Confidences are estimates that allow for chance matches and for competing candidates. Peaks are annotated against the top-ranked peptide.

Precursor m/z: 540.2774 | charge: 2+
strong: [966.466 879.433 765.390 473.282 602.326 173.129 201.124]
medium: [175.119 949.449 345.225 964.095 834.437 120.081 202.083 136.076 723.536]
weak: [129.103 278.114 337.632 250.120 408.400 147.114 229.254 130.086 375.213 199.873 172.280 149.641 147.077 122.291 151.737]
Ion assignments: {"175.119": "y1 +R", "345.225": "y3 +GL", "473.282": "y4 +Q", "602.326": "y5 +E", "765.390": "y6 +Y", "879.433": "y7 +N", "966.466": "y8 +S", "201.124": "b2 +IS", "173.129": "a2", "202.083": "int SN", "250.120": "int NY-CO", "278.114": "int NY", "136.076": "Imm-Y"}
Candidate peptides:
  ISNYEQGLR [0.70]
  ISNYEQGIR [0.30]
Precursor neutral mass: 1078.540 Da

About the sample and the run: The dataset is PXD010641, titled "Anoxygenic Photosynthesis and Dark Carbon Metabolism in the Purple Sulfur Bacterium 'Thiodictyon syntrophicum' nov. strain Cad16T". Sample source (organism): Candidatus Thiodictyon syntrophicum str. Cad16. Experimental condition: strain: Cad16T; genome: GCA_002813775.1; material: cells from in situ dialysis bag culture; medium: autotrophic Pfennig's medium II; setting: Lake Cadagno chemocline, in situ. Peptides were produced with trypsin as the protease. Acquisition details: instrument Q Exactive, fragmentation HCD.